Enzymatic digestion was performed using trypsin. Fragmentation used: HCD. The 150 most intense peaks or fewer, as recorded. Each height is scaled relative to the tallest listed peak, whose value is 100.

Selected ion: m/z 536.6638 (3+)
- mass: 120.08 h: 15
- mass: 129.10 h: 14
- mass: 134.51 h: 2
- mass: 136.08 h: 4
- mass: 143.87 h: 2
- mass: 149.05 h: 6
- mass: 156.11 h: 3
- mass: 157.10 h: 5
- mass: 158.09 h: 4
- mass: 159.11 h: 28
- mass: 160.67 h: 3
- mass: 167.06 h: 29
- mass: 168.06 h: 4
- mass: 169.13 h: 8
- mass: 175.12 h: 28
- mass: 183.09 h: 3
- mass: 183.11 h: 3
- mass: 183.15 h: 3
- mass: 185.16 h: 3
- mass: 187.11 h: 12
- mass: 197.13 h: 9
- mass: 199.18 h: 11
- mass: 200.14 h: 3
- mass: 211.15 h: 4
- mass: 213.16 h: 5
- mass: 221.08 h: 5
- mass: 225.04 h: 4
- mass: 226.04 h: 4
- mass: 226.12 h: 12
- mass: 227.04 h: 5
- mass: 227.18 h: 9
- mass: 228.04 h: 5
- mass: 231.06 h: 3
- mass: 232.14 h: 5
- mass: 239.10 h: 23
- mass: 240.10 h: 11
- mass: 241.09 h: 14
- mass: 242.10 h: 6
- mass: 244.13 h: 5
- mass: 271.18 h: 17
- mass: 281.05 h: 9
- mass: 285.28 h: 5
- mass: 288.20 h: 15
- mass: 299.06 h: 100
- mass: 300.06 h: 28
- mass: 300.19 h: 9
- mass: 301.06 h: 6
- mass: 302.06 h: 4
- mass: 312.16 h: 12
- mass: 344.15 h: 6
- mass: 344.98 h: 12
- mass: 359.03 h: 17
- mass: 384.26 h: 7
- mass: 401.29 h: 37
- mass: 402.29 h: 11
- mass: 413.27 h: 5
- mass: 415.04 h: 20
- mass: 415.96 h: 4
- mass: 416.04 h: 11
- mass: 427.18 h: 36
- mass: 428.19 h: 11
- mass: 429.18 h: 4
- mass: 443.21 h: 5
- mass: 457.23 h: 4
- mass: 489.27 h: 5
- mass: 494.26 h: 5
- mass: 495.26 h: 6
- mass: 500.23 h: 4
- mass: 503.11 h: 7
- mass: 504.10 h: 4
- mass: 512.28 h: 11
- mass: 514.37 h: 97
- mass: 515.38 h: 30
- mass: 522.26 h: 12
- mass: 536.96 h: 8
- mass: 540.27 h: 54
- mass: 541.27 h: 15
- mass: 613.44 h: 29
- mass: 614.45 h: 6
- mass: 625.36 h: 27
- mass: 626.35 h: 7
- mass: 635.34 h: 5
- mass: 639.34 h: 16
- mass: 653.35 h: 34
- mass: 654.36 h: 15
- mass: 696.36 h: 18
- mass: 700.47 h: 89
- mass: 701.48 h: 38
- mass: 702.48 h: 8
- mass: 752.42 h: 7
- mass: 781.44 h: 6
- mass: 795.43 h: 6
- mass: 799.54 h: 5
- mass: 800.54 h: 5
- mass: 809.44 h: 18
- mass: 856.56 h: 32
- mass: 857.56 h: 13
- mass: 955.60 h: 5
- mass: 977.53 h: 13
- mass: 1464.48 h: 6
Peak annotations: y1+ 175.12, y2+ 288.20, y3+ 401.29, y4+ 514.37, y5+ 613.44, y6+ 700.47, y7+ 799.54, y8+ 856.56, b2+ 211.15, b5+ 540.27, b6+ 653.35, b7+ 752.42, b8+ 809.44, y1-NH3+ 158.09, y2-NH3+ 271.18, y3-NH3+ 384.26, b5-H2O+ 522.26, b6-H2O+ 635.34, b10-H2O+ 977.53, a2+ 183.15, a5+ 512.28, a6+ 625.36, internal VG-CO 129.10, internal VG 157.10, internal VS-CO 159.11, internal PV-CO 169.13, internal IV-CO 185.16, internal VS 187.11, internal PV 197.13, internal LL-CO 199.18, internal IV 213.16, internal GVS-H2O 226.12, internal LL 227.18, internal GVS 244.13, internal SVL 300.19, internal PVD 312.16, internal DDI 344.15, internal SVLL 413.27, internal PVDD 427.18, internal VDDI 443.21, internal PVDDIV 639.34, y3+ iso1 402.29, internal PVDD iso1 428.19, y4+ iso1 515.38, b5+ iso1 541.27, b6+ iso1 654.36, y6+ iso1 701.48, y6+ iso2 702.48, y7+ iso1 800.54, y8+ iso1 857.56
Interpretation: IPVDDIVGVSVLLLR [99%]
Formula: C74H130N18O21 | Calculated monoisotopic mass: 1606.9658 Da | Explained intensity: 65% | Bond coverage: 11 of 14 | Measured neutral mass: 1606.970 Da